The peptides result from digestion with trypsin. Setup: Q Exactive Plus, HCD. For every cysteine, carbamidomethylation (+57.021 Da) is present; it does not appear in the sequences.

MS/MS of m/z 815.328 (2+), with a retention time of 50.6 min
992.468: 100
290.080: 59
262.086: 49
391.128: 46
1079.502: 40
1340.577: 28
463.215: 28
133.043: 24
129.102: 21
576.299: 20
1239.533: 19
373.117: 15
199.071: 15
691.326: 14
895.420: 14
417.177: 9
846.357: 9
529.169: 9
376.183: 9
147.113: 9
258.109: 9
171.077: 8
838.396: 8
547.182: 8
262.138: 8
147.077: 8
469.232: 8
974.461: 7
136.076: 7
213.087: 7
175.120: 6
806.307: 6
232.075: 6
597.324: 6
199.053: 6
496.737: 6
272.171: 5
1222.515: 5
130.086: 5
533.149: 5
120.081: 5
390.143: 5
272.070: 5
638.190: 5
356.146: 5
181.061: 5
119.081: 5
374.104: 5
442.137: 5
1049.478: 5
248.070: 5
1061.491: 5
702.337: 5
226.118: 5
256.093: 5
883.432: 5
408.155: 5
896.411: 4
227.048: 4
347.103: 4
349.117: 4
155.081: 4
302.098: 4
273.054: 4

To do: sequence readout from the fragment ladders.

For the precursor at m/z 815.328 in charge state 2+, the neutral mass is 1628.641 Da.

The y-ion series, read from the C-terminus, with a start of 19.018 (water plus a proton):
y1 147.113: +128.095 = K
y2 262.138: +115.025 = D
y3 376.183: +114.045 = N
y4 463.215: +87.032 = S
y5 576.299: +113.084 = L/I
y6 691.326: +115.027 = D
y7 838.396: +147.070 = F
y8 895.420: +57.024 = G
y9 992.468: +97.048 = P
y10 1079.502: +87.034 = S
y11 1239.533: +160.031 = C(+57.02)
y12 1340.577: +101.044 = T
Mass difference, last y ion to MH+: 289.07 = tentatively C(+57.02) + E, order unknown

From a start of one proton (1.007), the b ions read from the N-terminal end:
b2 290.080: +289.073 = tentatively C(+57.02) + E, order unknown
b3 391.128: +101.048 = T
b5 638.190: +247.062 = tentatively C(+57.02) + S, order unknown

Result: [gap 289.073]TCSPGFDLSNDK, incomplete where a mass is shown. I and L are not distinguished.

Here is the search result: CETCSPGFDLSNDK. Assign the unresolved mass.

289.073 Da is C(cam)E, whose residues add up to 289.073.
Its calculated mass is 1628.645 Da, and the precursor gives 1628.641.

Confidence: 99%
Peak assignments: 147.113 y1, 262.138 y2, 376.183 y3, 463.215 y4, 576.299 y5, 691.326 y6, 838.396 y7, 895.420 y8, 992.468 y9, 496.737 y9++, 1079.502 y10, 1239.533 y11, 1340.577 y12, 290.080 b2, 391.128 b3, 638.190 b5, 129.102 y1-H2O, 130.086 y1-NH3, 974.461 y9-H2O, 1061.491 y10-H2O, 1222.515 y11-NH3, 272.070 b2-H2O, 373.117 b3-H2O, 533.149 b4-H2O, 133.043 a1, 262.086 a2, 155.081 int PG, 248.070 int CS, 349.117 int TCS, 417.177 int PGFD, 120.081 imm(F)